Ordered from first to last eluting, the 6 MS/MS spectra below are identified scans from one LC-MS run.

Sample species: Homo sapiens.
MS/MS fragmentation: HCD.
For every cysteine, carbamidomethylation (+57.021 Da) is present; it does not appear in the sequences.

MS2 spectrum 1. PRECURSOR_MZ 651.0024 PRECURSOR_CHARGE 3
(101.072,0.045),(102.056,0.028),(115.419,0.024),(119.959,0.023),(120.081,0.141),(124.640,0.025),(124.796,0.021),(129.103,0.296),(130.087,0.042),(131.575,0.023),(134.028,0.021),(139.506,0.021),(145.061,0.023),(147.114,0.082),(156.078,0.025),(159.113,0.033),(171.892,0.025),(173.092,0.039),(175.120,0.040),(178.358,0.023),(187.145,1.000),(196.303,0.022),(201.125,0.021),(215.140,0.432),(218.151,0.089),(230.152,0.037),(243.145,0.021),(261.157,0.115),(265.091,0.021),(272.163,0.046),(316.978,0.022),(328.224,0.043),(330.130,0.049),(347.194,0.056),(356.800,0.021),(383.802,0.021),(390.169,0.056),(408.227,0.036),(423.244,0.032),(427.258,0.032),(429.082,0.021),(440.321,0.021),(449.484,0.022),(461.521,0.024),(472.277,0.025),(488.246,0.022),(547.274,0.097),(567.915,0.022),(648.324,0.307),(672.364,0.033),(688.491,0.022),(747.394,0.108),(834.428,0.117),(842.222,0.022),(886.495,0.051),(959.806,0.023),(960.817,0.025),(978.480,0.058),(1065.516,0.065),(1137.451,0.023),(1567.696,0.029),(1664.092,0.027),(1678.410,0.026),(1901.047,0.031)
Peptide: TLITKEEASGSSVTAEEAK
Chance of being right: 99%
Could also be: none close
Precursor error: +3.1 ppm | Backbone bonds with an ion: 12 of 18 | Protein match: X-ray repair cross-complementing protein 5 (XRCC5, P13010) | Neutral mass: 1949.985 Da | Order not shown by the fragments: T1-L2, T4-E7, G10-S11, A15-E16
Marked peaks:
(101.072,0.045) unknown,(102.056,0.028) E immonium,(115.419,0.024) unknown,(119.959,0.023) unknown,(120.081,0.141) unknown,(124.640,0.025) unknown,(124.796,0.021) unknown,(129.103,0.296) y1-H2O,(130.087,0.042) y1-NH3,(131.575,0.023) unknown,(134.028,0.021) unknown,(139.506,0.021) unknown,(145.061,0.023) internal SG,(147.114,0.082) y1,(156.078,0.025) unknown,(159.113,0.033) unknown,(171.892,0.025) unknown,(173.092,0.039) internal TA,(175.120,0.040) unknown,(178.358,0.023) unknown,(187.145,1.000) a2,(196.303,0.022) unknown,(201.125,0.021) y2-NH3,(215.140,0.432) b2,(218.151,0.089) y2,(230.152,0.037) internal TK,(243.145,0.021) unknown,(261.157,0.115) unknown,(265.091,0.021) unknown,(272.163,0.046) internal VTA,(316.978,0.022) unknown,(328.224,0.043) b3,(330.130,0.049) internal EEA,(347.194,0.056) y3,(356.800,0.021) unknown,(383.802,0.021) unknown,(390.169,0.056) unknown,(408.227,0.036) b7++,(423.244,0.032) unknown,(427.258,0.032) unknown,(429.082,0.021) unknown,(440.321,0.021) unknown,(449.484,0.022) unknown,(461.521,0.024) unknown,(472.277,0.025) internal ITKE,(488.246,0.022) unknown,(547.274,0.097) y5,(567.915,0.022) unknown,(648.324,0.307) y6,(672.364,0.033) unknown,(688.491,0.022) unknown,(747.394,0.108) y7,(834.428,0.117) y8,(842.222,0.022) unknown,(886.495,0.051) b8,(959.806,0.023) unknown,(960.817,0.025) unknown,(978.480,0.058) y10,(1065.516,0.065) y11,(1137.451,0.023) unknown,(1567.696,0.029) unknown,(1664.092,0.027) unknown,(1678.410,0.026) unknown,(1901.047,0.031) unknown

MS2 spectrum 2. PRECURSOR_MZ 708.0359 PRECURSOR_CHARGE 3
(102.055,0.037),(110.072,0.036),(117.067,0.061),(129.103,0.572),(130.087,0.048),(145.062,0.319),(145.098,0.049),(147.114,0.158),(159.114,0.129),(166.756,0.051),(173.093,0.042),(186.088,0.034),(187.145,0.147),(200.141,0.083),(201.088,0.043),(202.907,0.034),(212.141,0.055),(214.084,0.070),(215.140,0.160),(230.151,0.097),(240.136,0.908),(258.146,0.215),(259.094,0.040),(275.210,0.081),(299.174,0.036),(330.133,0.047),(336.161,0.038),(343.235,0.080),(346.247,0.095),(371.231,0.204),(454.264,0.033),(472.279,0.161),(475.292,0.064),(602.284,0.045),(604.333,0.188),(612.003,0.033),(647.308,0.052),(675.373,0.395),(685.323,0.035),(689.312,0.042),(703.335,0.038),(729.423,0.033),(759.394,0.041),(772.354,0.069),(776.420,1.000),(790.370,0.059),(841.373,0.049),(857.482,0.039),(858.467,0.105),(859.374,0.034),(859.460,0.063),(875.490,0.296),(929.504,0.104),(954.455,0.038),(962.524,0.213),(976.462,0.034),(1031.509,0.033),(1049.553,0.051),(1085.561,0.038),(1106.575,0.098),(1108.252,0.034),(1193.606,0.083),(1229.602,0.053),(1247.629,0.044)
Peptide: (+43.01)-TLITKEEASGSSVTAEEAKK
Chance of being right: 99%
Could also be: none close
Precursor error: +2.7 ppm | Backbone bonds with an ion: 18 of 19 | Protein match: X-ray repair cross-complementing protein 5 (XRCC5, P13010) | Neutral mass: 2121.086 Da | Order not shown by the fragments: K5-E6
Marked peaks:
(102.055,0.037) E immonium,(110.072,0.036) unknown,(117.067,0.061) a1,(129.103,0.572) y1-H2O,(130.087,0.048) y1-NH3,(145.062,0.319) b1,(145.098,0.049) internal TA-CO,(147.114,0.158) y1,(159.114,0.129) unknown,(166.756,0.051) unknown,(173.093,0.042) internal TA,(186.088,0.034) unknown,(187.145,0.147) internal IT-CO,(200.141,0.083) internal AK,(201.088,0.043) internal EA,(202.907,0.034) unknown,(212.141,0.055) unknown,(214.084,0.070) unknown,(215.140,0.160) internal IT,(230.151,0.097) a2,(240.136,0.908) b2-H2O,(258.146,0.215) b2,(259.094,0.040) internal EE,(275.210,0.081) y2,(299.174,0.036) unknown,(330.133,0.047) internal EEA,(336.161,0.038) unknown,(343.235,0.080) a3,(346.247,0.095) y3,(371.231,0.204) b3,(454.264,0.033) b4-H2O,(472.279,0.161) b4,(475.292,0.064) y4,(602.284,0.045) unknown,(604.333,0.188) y5,(612.003,0.033) unknown,(647.308,0.052) unknown,(675.373,0.395) y6,(685.323,0.035) unknown,(689.312,0.042) unknown,(703.335,0.038) unknown,(729.423,0.033) b6,(759.394,0.041) y7-NH3,(772.354,0.069) unknown,(776.420,1.000) y7,(790.370,0.059) unknown,(841.373,0.049) unknown,(857.482,0.039) y8-H2O,(858.467,0.105) b7,(859.374,0.034) unknown,(859.460,0.063) unknown,(875.490,0.296) y8,(929.504,0.104) b8,(954.455,0.038) unknown,(962.524,0.213) y9,(976.462,0.034) unknown,(1031.509,0.033) unknown,(1049.553,0.051) y10,(1085.561,0.038) unknown,(1106.575,0.098) y11,(1108.252,0.034) unknown,(1193.606,0.083) y12,(1229.602,0.053) b12-H2O,(1247.629,0.044) b12

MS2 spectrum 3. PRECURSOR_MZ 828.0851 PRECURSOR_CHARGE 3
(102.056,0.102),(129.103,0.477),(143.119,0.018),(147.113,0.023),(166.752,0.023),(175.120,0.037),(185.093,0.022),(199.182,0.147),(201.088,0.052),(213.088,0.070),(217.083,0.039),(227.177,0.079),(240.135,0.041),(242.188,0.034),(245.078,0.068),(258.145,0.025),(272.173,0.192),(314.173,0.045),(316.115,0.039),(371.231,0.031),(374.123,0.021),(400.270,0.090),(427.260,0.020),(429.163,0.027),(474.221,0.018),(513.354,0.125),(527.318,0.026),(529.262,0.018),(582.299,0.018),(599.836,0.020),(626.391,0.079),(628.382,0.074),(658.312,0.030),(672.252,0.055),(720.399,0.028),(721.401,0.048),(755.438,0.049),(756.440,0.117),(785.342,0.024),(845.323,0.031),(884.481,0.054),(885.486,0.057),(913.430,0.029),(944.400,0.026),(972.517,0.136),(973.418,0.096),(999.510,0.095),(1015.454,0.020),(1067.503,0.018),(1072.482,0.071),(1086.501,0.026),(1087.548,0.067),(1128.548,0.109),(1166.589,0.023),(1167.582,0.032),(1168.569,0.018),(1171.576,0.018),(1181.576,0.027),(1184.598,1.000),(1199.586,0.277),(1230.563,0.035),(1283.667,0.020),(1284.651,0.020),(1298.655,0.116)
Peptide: LLKGDVEEDEAVPDSEQDIKPR
Chance of being right: 99%
Could also be: none close
Precursor error: +4.0 ppm | Backbone bonds with an ion: 18 of 21 | Protein match: Transportin-2 (TNPO2, O14787) | Neutral mass: 2481.233 Da | Order not shown by the fragments: K3-D5
Marked peaks:
(102.056,0.102) E immonium,(129.103,0.477) unknown,(143.119,0.018) unknown,(147.113,0.023) unknown,(166.752,0.023) unknown,(175.120,0.037) y1,(185.093,0.022) internal PD-CO,(199.182,0.147) a2,(201.088,0.052) internal EA,(213.088,0.070) internal PD,(217.083,0.039) internal SE,(227.177,0.079) b2,(240.135,0.041) unknown,(242.188,0.034) internal LK,(245.078,0.068) internal ED,(258.145,0.025) unknown,(272.173,0.192) y2,(314.173,0.045) unknown,(316.115,0.039) internal DEA,(371.231,0.031) unknown,(374.123,0.021) internal EED,(400.270,0.090) y3,(427.260,0.020) unknown,(429.163,0.027) internal PDSE,(474.221,0.018) unknown,(513.354,0.125) y4,(527.318,0.026) b5,(529.262,0.018) unknown,(582.299,0.018) unknown,(599.836,0.020) unknown,(626.391,0.079) b6,(628.382,0.074) y5,(658.312,0.030) unknown,(672.252,0.055) internal PDSEQD,(720.399,0.028) unknown,(721.401,0.048) unknown,(755.438,0.049) b7,(756.440,0.117) y6,(785.342,0.024) unknown,(845.323,0.031) unknown,(884.481,0.054) b8,(885.486,0.057) y7,(913.430,0.029) unknown,(944.400,0.026) unknown,(972.517,0.136) y8,(973.418,0.096) unknown,(999.510,0.095) b9,(1015.454,0.020) unknown,(1067.503,0.018) unknown,(1072.482,0.071) unknown,(1086.501,0.026) unknown,(1087.548,0.067) y9,(1128.548,0.109) b10,(1166.589,0.023) y10-H2O,(1167.582,0.032) y10-NH3,(1168.569,0.018) unknown,(1171.576,0.018) unknown,(1181.576,0.027) b11-H2O,(1184.598,1.000) y10,(1199.586,0.277) b11,(1230.563,0.035) unknown,(1283.667,0.020) y11,(1284.651,0.020) unknown,(1298.655,0.116) b12

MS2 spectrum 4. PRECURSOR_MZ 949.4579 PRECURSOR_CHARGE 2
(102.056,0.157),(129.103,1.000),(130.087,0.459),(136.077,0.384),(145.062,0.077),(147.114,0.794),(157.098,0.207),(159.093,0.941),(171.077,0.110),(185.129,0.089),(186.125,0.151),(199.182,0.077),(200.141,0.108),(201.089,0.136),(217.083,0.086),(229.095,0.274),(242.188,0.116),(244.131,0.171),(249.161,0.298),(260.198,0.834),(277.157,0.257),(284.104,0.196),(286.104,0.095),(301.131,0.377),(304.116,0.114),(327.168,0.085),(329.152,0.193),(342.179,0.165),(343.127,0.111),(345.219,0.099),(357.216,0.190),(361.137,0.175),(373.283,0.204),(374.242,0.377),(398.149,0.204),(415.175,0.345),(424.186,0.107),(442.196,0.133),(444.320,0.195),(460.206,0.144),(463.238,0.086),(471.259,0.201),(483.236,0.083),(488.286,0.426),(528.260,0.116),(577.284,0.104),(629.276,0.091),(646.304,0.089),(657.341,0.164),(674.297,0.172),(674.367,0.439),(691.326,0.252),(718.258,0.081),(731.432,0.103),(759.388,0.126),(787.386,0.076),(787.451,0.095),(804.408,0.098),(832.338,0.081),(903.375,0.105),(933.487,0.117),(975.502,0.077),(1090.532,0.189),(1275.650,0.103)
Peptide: VGSTDYGKDEDSAEALLK
Chance of being right: 99%
Could also be: none close
Precursor error: +3.1 ppm | Backbone bonds with an ion: 11 of 17 | Protein match: Spectrin alpha chain, non-erythrocytic 1 (SPTAN1, Q13813) | Neutral mass: 1896.901 Da | Order not shown by the fragments: V1-G2, T4-D5, G7-K8, E10-D11, S12-E14
Marked peaks:
(102.056,0.157) E immonium,(129.103,1.000) a2,(130.087,0.459) y1-NH3,(136.077,0.384) Y immonium,(145.062,0.077) unknown,(147.114,0.794) y1,(157.098,0.207) b2,(159.093,0.941) unknown,(171.077,0.110) unknown,(185.129,0.089) unknown,(186.125,0.151) unknown,(199.182,0.077) unknown,(200.141,0.108) unknown,(201.089,0.136) unknown,(217.083,0.086) unknown,(229.095,0.274) unknown,(242.188,0.116) y2-H2O,(244.131,0.171) b3,(249.161,0.298) unknown,(260.198,0.834) y2,(277.157,0.257) unknown,(284.104,0.196) unknown,(286.104,0.095) internal STD-H2O,(301.131,0.377) unknown,(304.116,0.114) internal STD,(327.168,0.085) b4-H2O,(329.152,0.193) unknown,(342.179,0.165) unknown,(343.127,0.111) unknown,(345.219,0.099) unknown,(357.216,0.190) unknown,(361.137,0.175) internal GSTD,(373.283,0.204) y3,(374.242,0.377) unknown,(398.149,0.204) unknown,(415.175,0.345) unknown,(424.186,0.107) unknown,(442.196,0.133) b5-H2O,(444.320,0.195) y4,(460.206,0.144) b5,(463.238,0.086) unknown,(471.259,0.201) unknown,(483.236,0.083) unknown,(488.286,0.426) unknown,(528.260,0.116) unknown,(577.284,0.104) unknown,(629.276,0.091) unknown,(646.304,0.089) unknown,(657.341,0.164) unknown,(674.297,0.172) unknown,(674.367,0.439) unknown,(691.326,0.252) unknown,(718.258,0.081) unknown,(731.432,0.103) y7,(759.388,0.126) unknown,(787.386,0.076) unknown,(787.451,0.095) unknown,(804.408,0.098) unknown,(832.338,0.081) unknown,(903.375,0.105) unknown,(933.487,0.117) unknown,(975.502,0.077) y9,(1090.532,0.189) y10,(1275.650,0.103) y12

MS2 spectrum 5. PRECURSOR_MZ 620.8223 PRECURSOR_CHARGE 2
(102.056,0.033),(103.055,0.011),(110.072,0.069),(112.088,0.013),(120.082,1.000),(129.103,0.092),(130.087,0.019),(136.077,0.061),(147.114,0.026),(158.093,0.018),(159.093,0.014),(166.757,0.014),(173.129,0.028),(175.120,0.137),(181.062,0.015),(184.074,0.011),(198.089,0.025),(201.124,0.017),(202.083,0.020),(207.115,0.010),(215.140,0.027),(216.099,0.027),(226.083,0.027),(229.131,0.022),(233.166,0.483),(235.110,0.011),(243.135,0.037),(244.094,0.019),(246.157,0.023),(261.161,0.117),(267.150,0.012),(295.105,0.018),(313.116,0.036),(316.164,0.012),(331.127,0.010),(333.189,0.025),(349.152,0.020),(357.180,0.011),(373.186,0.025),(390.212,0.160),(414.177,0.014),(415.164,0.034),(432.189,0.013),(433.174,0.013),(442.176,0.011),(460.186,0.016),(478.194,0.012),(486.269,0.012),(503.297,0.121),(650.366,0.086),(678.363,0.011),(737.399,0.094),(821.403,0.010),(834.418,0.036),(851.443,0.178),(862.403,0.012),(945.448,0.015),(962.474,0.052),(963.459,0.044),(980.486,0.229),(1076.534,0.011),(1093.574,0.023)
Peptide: FLENSFIGSAR
Chance of being right: 99%
Could also be: none close
Precursor error: +4.2 ppm | Backbone bonds with an ion: 9 of 10 | Protein match: U8 snoRNA-decapping enzyme (NUDT16, Q96DE0) | Neutral mass: 1239.630 Da | Order not shown by the fragments: E3-N4
Marked peaks:
(102.056,0.033) E immonium,(103.055,0.011) unknown,(110.072,0.069) unknown,(112.088,0.013) R-NH3 immonium,(120.082,1.000) F immonium,(129.103,0.092) unknown,(130.087,0.019) unknown,(136.077,0.061) unknown,(147.114,0.026) unknown,(158.093,0.018) y1-NH3,(159.093,0.014) unknown,(166.757,0.014) unknown,(173.129,0.028) unknown,(175.120,0.137) y1,(181.062,0.015) unknown,(184.074,0.011) internal NS-H2O,(198.089,0.025) internal GSA-H2O,(201.124,0.017) unknown,(202.083,0.020) internal NS,(207.115,0.010) internal SF-CO,(215.140,0.027) internal LE-CO,(216.099,0.027) internal GSA,(226.083,0.027) internal EN-H2O,(229.131,0.022) y2-NH3,(233.166,0.483) a2,(235.110,0.011) internal SF,(243.135,0.037) internal LE,(244.094,0.019) internal EN,(246.157,0.023) y2,(261.161,0.117) b2,(267.150,0.012) unknown,(295.105,0.018) unknown,(313.116,0.036) internal ENS-H2O,(316.164,0.012) y3-NH3,(331.127,0.010) internal ENS,(333.189,0.025) y3,(349.152,0.020) internal NSF,(357.180,0.011) internal LEN,(373.186,0.025) y4-NH3,(390.212,0.160) y4,(414.177,0.014) unknown,(415.164,0.034) unknown,(432.189,0.013) unknown,(433.174,0.013) unknown,(442.176,0.011) unknown,(460.186,0.016) unknown,(478.194,0.012) internal ENSF,(486.269,0.012) y5-NH3,(503.297,0.121) y5,(650.366,0.086) y6,(678.363,0.011) unknown,(737.399,0.094) y7,(821.403,0.010) unknown,(834.418,0.036) unknown,(851.443,0.178) b7,(862.403,0.012) unknown,(945.448,0.015) unknown,(962.474,0.052) y9-H2O,(963.459,0.044) y9-NH3,(980.486,0.229) y9,(1076.534,0.011) y10-NH3,(1093.574,0.023) y10

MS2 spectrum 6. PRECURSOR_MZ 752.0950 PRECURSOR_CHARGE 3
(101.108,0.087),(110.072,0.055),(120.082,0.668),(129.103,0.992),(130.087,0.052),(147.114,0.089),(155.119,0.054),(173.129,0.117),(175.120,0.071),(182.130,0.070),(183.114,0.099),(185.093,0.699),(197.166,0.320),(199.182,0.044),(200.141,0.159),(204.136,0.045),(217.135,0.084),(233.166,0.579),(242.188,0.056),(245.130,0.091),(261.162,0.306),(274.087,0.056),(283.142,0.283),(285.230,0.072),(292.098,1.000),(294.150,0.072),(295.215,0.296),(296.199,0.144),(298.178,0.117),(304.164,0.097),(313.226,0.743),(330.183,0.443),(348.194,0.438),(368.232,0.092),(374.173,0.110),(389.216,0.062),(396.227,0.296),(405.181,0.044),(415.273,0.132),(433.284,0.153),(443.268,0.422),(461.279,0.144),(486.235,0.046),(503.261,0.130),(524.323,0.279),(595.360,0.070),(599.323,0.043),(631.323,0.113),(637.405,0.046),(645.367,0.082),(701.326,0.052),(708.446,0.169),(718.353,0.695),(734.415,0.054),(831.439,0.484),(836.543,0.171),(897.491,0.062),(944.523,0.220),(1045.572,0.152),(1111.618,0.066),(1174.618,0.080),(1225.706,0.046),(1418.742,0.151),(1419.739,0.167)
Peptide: KALPGQLKPFETLLSQNQGGK
Chance of being right: 99%
Could also be: none close
Precursor error: +6.7 ppm | Backbone bonds with an ion: 15 of 20 | Protein match: Glutathione S-transferase P (GSTP1, P09211) | Neutral mass: 2253.263 Da | Order not shown by the fragments: K1-A2, P4-Q6, P9-F10, Q18-G19
Marked peaks:
(101.108,0.087) a1,(110.072,0.055) unknown,(120.082,0.668) F immonium,(129.103,0.992) y1-H2O,(130.087,0.052) y1-NH3,(147.114,0.089) y1,(155.119,0.054) unknown,(173.129,0.117) unknown,(175.120,0.071) unknown,(182.130,0.070) b2-H2O,(183.114,0.099) b2-NH3,(185.093,0.699) unknown,(197.166,0.320) unknown,(199.182,0.044) unknown,(200.141,0.159) b2,(204.136,0.045) y2,(217.135,0.084) unknown,(233.166,0.579) unknown,(242.188,0.056) unknown,(245.130,0.091) unknown,(261.162,0.306) unknown,(274.087,0.056) unknown,(283.142,0.283) internal PGQ,(285.230,0.072) a3,(292.098,1.000) unknown,(294.150,0.072) unknown,(295.215,0.296) b3-H2O,(296.199,0.144) b3-NH3,(298.178,0.117) unknown,(304.164,0.097) unknown,(313.226,0.743) b3,(330.183,0.443) unknown,(348.194,0.438) unknown,(368.232,0.092) unknown,(374.173,0.110) internal PFE,(389.216,0.062) y4,(396.227,0.296) internal LPGQ,(405.181,0.044) unknown,(415.273,0.132) unknown,(433.284,0.153) unknown,(443.268,0.422) unknown,(461.279,0.144) unknown,(486.235,0.046) y5-NH3,(503.261,0.130) y5,(524.323,0.279) internal PGQLK,(595.360,0.070) b6,(599.323,0.043) unknown,(631.323,0.113) y6,(637.405,0.046) unknown,(645.367,0.082) unknown,(701.326,0.052) y7-NH3,(708.446,0.169) b7,(718.353,0.695) y7,(734.415,0.054) unknown,(831.439,0.484) y8,(836.543,0.171) b8,(897.491,0.062) unknown,(944.523,0.220) y9,(1045.572,0.152) y10,(1111.618,0.066) unknown,(1174.618,0.080) y11,(1225.706,0.046) unknown,(1418.742,0.151) y13,(1419.739,0.167) y13 iso1